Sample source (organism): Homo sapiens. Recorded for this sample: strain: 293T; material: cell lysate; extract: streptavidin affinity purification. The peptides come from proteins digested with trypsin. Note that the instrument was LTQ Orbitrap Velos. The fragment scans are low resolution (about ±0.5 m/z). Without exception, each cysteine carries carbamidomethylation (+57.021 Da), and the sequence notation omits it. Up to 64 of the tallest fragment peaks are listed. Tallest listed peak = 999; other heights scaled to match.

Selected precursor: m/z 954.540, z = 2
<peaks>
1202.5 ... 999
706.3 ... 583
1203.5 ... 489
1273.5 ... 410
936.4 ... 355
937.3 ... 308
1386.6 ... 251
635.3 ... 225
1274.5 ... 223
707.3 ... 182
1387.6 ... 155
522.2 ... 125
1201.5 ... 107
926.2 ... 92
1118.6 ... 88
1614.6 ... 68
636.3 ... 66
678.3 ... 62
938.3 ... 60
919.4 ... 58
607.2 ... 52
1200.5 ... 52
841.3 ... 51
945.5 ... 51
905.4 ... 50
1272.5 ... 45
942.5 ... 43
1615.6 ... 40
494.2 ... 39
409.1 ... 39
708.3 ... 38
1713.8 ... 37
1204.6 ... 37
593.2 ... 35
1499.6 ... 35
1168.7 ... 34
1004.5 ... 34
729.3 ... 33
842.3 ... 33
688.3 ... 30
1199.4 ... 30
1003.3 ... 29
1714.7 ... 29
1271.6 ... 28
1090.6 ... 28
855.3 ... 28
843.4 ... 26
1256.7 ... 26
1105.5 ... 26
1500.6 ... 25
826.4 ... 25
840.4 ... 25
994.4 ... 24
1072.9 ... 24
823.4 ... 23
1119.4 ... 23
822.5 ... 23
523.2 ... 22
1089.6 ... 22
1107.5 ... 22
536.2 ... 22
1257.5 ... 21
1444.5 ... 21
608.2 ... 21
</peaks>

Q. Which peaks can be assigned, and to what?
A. 905.4 -> y8, 1004.5 -> y9 +V, 1105.5 -> y10 +T, 1202.5 -> y11 +P, 1273.5 -> y12 +A, 1386.6 -> y13 +L, 1499.6 -> y14 +I, 1713.8 -> y16 +VD, 926.2 -> y17^2 +H, 409.1 -> b4, 522.2 -> b5 +I, 635.3 -> b6 +L, 706.3 -> b7 +A, 1003.3 -> b10 +PTV, 1444.5 -> b14, 1256.7 -> y12-NH3, 688.3 -> b7-H2O, 494.2 -> a5, 607.2 -> a6, 678.3 -> a7, 945.5 -> p-H2O^2, 523.2 -> b5 M+1, 636.3 -> b6 M+1, 707.3 -> b7 M+1, 1203.5 -> y11 M+1, 1257.5 -> y12-NH3 M+1, 1274.5 -> y12 M+1, 1387.6 -> y13 M+1, 1500.6 -> y14 M+1, 1714.7 -> y16 M+1

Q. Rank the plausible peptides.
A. GHVDILAPTVQELAALEK[Label:2H(4)] - 0.99

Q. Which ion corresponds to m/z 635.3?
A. m/z 635.3 is b6: the first 6 residues (GHVDIL), charge 1+.

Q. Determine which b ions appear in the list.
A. b4, b5, b6, b7, b10 and b14.